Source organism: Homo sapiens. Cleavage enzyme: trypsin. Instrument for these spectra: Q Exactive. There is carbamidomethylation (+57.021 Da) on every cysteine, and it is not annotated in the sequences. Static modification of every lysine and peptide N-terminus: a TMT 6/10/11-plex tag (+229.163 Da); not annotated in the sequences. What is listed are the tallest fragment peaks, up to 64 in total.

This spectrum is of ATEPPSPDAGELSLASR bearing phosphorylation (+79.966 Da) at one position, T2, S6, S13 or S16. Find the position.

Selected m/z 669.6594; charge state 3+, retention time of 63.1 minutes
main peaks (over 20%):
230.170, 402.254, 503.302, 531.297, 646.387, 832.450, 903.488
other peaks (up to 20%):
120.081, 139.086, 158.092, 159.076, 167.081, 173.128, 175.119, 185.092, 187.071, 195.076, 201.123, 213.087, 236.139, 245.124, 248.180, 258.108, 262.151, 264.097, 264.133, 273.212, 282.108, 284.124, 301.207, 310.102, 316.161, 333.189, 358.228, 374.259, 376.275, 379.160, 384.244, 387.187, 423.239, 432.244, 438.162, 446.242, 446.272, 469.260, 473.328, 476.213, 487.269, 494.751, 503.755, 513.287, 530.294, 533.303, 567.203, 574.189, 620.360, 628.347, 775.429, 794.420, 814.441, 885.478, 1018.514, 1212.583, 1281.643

What is seen for b2 at 402.254, b3 at 531.297 and b4 at 628.347 fits S6 and does not fit T2. Ion evidence (y6 at 646.387, y8 at 832.450 and y9 at 903.488) fits S6, not S13. Ion evidence (y6 at 646.387, y8 at 832.450 and y9 at 903.488) fits S6, not S16. Site: S6. Peptide: ATEPPS(ph)PDAGELSLASR.

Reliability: very strong
Assigned peaks: 158.092 [y1-NH3], 159.076 [AS internal], 173.128 [LS-CO internal], 175.119 [y1], 185.092 [PD-CO internal], 187.071 [DA internal], 201.123 [LS internal], 213.087 [PD internal], 230.170 [whole tag], 245.124 [y2-NH3], 258.108 [AGE internal], 262.151 [y2], 273.212 [a1], 284.124 [PDA internal], 301.207 [b1], 316.161 [y3-NH3], 333.189 [y3], 374.259 [a2], 384.244 [b2-H2O], 387.187 [GELS internal], 402.254 [b2], 446.272 [y4], 503.302 [a3], 513.287 [b3-H2O], 531.297 [b3], 533.303 [y5], 574.189 [PPS(ph)PD internal], 628.347 [b4], 646.387 [y6], 775.429 [y7], 794.420 [b6-H3PO4], 814.441 [y8-H2O], 832.450 [y8], 885.478 [y9-H2O], 903.488 [y9], 1018.514 [y10], 1281.643 [y13-H3PO4]